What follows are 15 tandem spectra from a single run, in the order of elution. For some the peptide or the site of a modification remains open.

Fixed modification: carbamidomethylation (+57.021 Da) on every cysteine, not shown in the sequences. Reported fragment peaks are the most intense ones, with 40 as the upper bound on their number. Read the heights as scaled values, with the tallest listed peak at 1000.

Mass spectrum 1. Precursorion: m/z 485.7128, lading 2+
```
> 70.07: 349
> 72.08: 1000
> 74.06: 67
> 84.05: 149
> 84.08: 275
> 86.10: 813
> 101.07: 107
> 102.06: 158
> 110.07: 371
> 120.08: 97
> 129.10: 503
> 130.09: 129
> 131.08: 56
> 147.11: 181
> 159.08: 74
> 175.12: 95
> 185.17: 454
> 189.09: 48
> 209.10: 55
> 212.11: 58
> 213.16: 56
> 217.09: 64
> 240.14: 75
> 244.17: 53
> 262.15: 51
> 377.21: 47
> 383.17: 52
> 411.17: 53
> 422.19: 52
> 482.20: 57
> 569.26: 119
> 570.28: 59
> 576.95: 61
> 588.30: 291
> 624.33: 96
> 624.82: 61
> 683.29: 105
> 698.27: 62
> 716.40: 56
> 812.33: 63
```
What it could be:
1) ASENFCSR 90%
Assignments: {"175.12": "y1", "262.15": "y2", "422.19": "y3", "569.26": "y4", "683.29": "y5", "812.33": "y6", "159.08": "b2", "131.08": "a2", "84.05": "imm(E-H2O)", "102.06": "imm(E)", "120.08": "imm(F)"}

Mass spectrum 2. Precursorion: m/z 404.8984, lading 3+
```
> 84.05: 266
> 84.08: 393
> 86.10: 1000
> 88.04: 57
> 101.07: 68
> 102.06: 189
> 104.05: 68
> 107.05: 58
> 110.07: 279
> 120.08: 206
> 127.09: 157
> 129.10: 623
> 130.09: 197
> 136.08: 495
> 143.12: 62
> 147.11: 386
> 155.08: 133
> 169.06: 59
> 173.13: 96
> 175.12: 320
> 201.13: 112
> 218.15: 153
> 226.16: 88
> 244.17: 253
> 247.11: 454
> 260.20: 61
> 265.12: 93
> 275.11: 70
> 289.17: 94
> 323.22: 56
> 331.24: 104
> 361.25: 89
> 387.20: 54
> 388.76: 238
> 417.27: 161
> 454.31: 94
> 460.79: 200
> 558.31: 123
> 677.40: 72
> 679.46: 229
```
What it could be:
1) EYSGPPKPLPK 99%
Assignments: {"147.11": "y1", "244.17": "y2", "454.31": "y4", "679.46": "y6", "388.76": "y7++", "417.27": "y8++", "460.79": "y9++", "129.10": "y1-H2O", "130.09": "y1-NH3", "275.11": "b2-H2O", "102.06": "a1", "265.12": "a2", "127.09": "int(GP-CO)", "155.08": "int(GP)", "84.05": "imm(E-H2O)", "84.08": "imm(K-NH3)", "86.10": "imm(L/I)", "136.08": "imm(Y)"}

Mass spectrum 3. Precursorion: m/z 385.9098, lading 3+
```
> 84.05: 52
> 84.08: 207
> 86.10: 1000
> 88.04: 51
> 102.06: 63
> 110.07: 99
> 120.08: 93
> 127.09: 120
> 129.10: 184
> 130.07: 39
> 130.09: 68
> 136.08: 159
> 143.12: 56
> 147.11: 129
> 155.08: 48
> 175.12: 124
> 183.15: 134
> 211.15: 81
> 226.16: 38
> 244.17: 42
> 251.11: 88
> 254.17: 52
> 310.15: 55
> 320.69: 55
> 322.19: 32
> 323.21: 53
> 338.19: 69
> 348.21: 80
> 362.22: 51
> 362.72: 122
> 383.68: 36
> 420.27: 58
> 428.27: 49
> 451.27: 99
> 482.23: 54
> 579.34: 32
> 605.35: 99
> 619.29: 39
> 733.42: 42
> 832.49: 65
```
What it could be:
1) IPIVESEIKK 45%
Assignments: {"147.11": "y1", "733.42": "y6", "832.49": "y7", "211.15": "b2", "129.10": "y1-H2O", "130.09": "y1-NH3", "183.15": "a2", "84.08": "imm(K-NH3)", "86.10": "imm(L/I)", "102.06": "imm(E)"}

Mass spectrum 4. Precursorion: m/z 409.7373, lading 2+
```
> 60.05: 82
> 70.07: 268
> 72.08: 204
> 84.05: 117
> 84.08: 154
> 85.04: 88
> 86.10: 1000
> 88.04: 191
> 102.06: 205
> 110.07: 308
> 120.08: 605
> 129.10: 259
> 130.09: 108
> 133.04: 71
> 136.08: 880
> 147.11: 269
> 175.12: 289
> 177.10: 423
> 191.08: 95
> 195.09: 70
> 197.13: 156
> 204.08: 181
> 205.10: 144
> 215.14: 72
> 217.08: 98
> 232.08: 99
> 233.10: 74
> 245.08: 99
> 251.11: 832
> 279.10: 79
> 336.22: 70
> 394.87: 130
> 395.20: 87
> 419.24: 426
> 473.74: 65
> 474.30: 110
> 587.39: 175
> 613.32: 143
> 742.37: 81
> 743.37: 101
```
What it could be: no reliable match

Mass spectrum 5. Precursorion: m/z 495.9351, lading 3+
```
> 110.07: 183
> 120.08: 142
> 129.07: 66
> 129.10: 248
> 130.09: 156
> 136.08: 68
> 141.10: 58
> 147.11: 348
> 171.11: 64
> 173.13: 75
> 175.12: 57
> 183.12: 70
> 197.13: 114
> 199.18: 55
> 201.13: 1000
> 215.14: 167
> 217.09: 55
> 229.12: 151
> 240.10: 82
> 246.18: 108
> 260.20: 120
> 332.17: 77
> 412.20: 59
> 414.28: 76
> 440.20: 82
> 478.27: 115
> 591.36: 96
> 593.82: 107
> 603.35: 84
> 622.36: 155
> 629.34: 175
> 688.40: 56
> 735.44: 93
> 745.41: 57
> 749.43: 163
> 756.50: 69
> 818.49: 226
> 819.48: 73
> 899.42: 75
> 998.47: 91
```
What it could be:
1) DIASGSHPFSQVLK 90%
Assignments: {"147.11": "y1", "260.20": "y2", "818.49": "y7", "478.27": "y8++", "593.82": "y11++", "629.34": "y12++", "229.12": "b2", "129.10": "y1-H2O", "130.09": "y1-NH3", "201.13": "a2", "332.17": "int(PFS)", "110.07": "imm(H)", "120.08": "imm(F)"}

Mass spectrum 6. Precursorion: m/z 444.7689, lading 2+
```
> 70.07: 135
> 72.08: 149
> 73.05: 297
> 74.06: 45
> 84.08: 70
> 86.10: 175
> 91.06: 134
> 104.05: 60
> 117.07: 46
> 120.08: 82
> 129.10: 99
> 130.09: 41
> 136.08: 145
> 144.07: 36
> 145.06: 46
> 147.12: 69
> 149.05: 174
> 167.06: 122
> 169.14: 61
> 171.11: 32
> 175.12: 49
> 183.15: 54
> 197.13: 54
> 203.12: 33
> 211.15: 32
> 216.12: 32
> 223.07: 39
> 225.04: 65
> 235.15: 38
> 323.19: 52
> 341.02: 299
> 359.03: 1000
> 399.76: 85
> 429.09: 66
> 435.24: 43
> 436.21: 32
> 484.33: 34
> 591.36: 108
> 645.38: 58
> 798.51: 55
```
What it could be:
1) TPVPLFSK 30%
Assignments: {"147.12": "y1", "591.36": "y5", "129.10": "y1-H2O", "130.09": "y1-NH3", "74.06": "a1", "171.11": "a2", "70.07": "imm(P)", "72.08": "imm(V)", "84.08": "imm(K-NH3)", "86.10": "imm(L/I)", "120.08": "imm(F)"}

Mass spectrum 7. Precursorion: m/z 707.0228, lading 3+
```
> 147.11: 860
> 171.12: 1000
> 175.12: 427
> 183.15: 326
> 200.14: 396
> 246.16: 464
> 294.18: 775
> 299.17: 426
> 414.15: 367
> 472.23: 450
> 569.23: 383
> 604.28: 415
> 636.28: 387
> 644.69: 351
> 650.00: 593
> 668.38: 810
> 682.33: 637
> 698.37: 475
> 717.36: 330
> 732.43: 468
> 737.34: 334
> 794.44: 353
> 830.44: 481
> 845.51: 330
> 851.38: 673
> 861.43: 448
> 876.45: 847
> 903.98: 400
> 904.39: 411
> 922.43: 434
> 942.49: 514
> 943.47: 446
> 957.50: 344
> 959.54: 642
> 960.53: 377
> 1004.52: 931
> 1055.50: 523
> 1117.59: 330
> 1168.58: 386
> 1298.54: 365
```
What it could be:
1) GIVPLAK[Carbamyl]VDCTANTNTCNK 40%
Assignments: {"147.11": "y1", "737.34": "y6", "851.38": "y7", "171.12": "b2"}

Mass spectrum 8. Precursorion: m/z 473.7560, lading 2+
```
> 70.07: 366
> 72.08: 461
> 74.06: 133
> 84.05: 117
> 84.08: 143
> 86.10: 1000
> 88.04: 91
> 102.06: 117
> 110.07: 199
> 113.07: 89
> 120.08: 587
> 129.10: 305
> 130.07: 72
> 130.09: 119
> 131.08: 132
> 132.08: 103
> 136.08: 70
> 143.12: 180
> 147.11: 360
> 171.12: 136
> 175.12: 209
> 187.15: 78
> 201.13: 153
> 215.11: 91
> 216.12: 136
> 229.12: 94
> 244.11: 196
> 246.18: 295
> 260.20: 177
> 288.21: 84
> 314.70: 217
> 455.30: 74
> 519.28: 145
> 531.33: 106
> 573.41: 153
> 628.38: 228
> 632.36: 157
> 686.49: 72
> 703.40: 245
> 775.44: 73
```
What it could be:
1) GWALALCR 98%
Assignments: {"175.12": "y1", "519.28": "y4", "632.36": "y5", "703.40": "y6", "244.11": "b2", "216.12": "a2", "86.10": "imm(L/I)"}

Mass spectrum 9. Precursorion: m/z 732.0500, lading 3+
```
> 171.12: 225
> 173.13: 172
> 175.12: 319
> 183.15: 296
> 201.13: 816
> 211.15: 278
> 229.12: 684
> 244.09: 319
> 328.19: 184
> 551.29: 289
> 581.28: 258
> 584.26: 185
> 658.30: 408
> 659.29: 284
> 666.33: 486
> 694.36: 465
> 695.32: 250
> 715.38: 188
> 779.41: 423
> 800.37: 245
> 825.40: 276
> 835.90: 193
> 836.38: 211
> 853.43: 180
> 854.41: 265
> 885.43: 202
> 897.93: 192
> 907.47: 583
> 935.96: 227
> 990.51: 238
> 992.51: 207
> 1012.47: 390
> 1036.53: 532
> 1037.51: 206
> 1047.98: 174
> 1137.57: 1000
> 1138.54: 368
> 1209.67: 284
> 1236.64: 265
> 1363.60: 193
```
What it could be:
1) LPITVAHVDGQTHMLFGSDR 90%
Assignments: {"175.12": "y1", "581.28": "y5", "694.36": "y6", "825.40": "y7", "1363.60": "y12", "800.37": "y14++", "835.90": "y15++", "885.43": "y16++", "935.96": "y17++", "992.51": "y18++", "211.15": "b2", "183.15": "a2"}

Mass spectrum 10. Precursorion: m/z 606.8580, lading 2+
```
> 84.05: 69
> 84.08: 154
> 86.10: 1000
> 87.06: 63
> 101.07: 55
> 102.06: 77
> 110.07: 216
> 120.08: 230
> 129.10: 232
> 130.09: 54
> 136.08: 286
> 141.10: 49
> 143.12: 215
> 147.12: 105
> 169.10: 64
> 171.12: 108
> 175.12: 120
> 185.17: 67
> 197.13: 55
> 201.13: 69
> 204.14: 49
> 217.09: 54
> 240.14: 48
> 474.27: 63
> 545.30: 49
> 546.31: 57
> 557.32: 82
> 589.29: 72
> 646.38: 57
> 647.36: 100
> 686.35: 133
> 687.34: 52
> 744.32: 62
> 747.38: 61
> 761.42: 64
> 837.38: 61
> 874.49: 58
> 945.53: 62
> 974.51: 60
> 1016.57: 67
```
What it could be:
1) VPAALDLITSGR 99%
Assignments: {"175.12": "y1", "646.38": "y6", "761.42": "y7", "874.49": "y8", "945.53": "y9", "1016.57": "y10", "557.32": "y11++", "197.13": "b2", "240.14": "int(PAA)", "86.10": "imm(L/I)"}

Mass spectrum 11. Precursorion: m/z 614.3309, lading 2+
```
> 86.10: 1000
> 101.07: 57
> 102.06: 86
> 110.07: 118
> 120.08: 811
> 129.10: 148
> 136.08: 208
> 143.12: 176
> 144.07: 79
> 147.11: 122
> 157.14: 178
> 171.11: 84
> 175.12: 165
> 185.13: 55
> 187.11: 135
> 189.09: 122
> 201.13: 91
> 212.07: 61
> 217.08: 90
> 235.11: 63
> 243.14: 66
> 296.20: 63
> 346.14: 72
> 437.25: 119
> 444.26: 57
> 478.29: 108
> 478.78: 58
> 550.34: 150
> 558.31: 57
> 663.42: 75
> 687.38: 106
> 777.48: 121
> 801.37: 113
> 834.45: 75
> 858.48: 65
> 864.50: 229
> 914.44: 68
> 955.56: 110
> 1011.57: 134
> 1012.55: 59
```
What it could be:
1) DTFSNLLYVR 99%
Assignments: {"175.12": "y1", "437.25": "y3", "550.34": "y4", "663.42": "y5", "777.48": "y6", "864.50": "y7", "1011.57": "y8", "217.08": "b2", "346.14": "b3-H2O", "189.09": "a2", "235.11": "int(FS)", "86.10": "imm(L/I)", "120.08": "imm(F)", "136.08": "imm(Y)"}

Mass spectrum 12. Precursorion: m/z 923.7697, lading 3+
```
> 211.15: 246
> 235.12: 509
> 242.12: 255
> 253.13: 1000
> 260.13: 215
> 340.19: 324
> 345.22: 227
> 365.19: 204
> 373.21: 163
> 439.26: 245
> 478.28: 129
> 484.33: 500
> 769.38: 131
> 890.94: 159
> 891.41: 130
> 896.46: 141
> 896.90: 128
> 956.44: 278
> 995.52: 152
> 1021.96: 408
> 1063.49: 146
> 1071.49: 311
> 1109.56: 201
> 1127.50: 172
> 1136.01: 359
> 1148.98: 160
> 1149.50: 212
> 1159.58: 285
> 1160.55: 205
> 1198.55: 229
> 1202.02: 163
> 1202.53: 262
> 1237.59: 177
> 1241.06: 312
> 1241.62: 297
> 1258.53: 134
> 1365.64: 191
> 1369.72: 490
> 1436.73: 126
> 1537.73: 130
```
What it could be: no reliable match

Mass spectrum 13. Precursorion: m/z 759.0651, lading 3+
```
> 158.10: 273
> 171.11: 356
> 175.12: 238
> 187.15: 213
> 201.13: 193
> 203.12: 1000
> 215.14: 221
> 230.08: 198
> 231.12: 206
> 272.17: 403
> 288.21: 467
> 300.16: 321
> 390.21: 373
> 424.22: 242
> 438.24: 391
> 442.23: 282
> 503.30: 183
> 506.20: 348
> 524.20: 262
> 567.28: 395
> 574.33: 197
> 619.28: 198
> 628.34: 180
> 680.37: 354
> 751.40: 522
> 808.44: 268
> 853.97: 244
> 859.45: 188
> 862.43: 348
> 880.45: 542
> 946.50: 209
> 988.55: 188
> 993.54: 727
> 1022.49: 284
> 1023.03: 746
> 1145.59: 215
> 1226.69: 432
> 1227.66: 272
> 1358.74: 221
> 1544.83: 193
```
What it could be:
1) MVN[Deamidated]SNLASVEELKEIDVEVR 45%
2) MVNSN[Deamidated]LASVEELKEIDVEVR 40%
Assignments, assuming the first: {"175.12": "y1", "859.45": "y7", "1358.74": "y11", "1544.83": "y13", "808.44": "y14++", "1023.03": "y18++", "231.12": "b2", "300.16": "y5-H2O++", "203.12": "a2", "272.17": "int(LAS)"}

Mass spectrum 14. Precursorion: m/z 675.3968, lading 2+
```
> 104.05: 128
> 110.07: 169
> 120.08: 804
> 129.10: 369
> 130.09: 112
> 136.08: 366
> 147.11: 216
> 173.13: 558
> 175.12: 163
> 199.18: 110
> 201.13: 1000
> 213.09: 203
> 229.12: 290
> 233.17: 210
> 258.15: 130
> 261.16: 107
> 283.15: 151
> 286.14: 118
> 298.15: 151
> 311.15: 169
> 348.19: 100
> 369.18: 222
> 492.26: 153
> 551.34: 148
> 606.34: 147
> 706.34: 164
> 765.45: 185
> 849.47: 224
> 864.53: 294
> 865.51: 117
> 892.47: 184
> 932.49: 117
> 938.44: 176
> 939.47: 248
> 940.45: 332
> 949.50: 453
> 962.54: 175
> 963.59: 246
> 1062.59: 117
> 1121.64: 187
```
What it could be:
1) DISAVVAYTIAVK 85%
Assignments: {"147.11": "y1", "765.45": "y7", "864.53": "y8", "963.59": "y9", "1121.64": "y11", "229.12": "b2", "129.10": "y1-H2O", "130.09": "y1-NH3", "369.18": "b4-H2O", "201.13": "a2", "136.08": "imm(Y)"}

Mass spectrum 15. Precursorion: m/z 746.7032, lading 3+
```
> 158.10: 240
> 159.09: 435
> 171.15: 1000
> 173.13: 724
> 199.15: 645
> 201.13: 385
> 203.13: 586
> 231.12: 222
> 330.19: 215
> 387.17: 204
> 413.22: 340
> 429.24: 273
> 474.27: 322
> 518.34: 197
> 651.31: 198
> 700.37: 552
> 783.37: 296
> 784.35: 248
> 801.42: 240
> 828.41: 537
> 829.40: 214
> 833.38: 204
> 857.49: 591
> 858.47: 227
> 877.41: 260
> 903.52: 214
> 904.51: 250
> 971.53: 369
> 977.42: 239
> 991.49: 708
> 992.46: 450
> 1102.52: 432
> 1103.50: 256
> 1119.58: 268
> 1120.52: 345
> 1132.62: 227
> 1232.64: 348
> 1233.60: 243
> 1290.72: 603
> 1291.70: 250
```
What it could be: unidentified

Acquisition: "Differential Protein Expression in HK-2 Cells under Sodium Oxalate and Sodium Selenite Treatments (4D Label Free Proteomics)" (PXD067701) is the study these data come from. Species sampled: Homo sapiens. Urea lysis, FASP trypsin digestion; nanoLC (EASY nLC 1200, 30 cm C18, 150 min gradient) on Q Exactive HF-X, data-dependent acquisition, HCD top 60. Experimental condition: strain: HK-2; material: cells; treatment: sodium oxalate. enzyme=trypsin. Ions fragmented via HCD.